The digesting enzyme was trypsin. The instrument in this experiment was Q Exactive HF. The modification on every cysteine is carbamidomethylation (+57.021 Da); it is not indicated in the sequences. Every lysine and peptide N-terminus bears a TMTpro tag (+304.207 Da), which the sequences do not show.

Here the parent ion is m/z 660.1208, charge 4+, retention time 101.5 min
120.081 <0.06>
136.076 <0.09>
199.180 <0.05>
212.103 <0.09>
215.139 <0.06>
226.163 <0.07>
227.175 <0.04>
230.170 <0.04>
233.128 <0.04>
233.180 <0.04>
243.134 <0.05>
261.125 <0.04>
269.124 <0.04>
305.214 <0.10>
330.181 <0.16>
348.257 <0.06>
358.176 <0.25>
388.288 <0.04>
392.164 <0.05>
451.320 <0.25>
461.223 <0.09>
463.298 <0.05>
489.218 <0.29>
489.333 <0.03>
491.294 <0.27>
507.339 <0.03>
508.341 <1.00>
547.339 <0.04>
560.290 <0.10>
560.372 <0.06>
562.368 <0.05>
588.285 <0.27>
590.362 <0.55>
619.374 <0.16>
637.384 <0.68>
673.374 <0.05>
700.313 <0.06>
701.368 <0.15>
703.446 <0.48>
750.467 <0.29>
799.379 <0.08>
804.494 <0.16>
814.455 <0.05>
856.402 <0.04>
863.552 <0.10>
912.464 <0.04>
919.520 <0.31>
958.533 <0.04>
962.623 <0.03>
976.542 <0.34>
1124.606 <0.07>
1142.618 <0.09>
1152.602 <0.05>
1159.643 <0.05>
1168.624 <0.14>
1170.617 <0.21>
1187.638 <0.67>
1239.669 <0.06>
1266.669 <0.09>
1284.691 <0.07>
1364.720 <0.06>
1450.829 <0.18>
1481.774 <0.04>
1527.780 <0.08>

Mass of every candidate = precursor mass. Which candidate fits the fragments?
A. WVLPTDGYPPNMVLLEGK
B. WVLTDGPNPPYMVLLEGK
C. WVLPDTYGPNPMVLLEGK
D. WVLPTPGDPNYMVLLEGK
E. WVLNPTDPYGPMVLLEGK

Option B.

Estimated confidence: high, 99%
Annotated peaks:
508.34 → y2
637.38 → y3
1187.64 → b8
590.36 → b2
703.45 → b3
976.54 → b6
919.52 → b5
750.47 → y4
489.22 → internal-PPYM
491.29 → b1
588.29 → internal-PPYMV
358.18 → internal-PPY
451.32 → y1
1170.62 → b8-NH3
1450.83 → y10
804.49 → b4
619.37 → y3-H2O
701.37 → internal-PPYMVL
863.55 → y5
305.21 → whole tag
1266.67 → b9-H2O
212.10 → internal-PN
136.08 → imm. Y
1527.78 → b11-NH3
1284.69 → b9
226.16 → y1++
215.14 → internal-LT
1364.72 → b10-NH3
700.31 → internal-PNPPYM
562.37 → a2
243.13 → internal-LE
463.30 → a1
199.18 → internal-LL-CO
392.16 → internal-PYM
1159.64 → a8
547.34 → y7++
269.12 → internal-GPN
261.13 → internal-PY
958.53 → b6-H2O
227.18 → internal-LL
233.13 → internal-PY-CO
962.62 → y6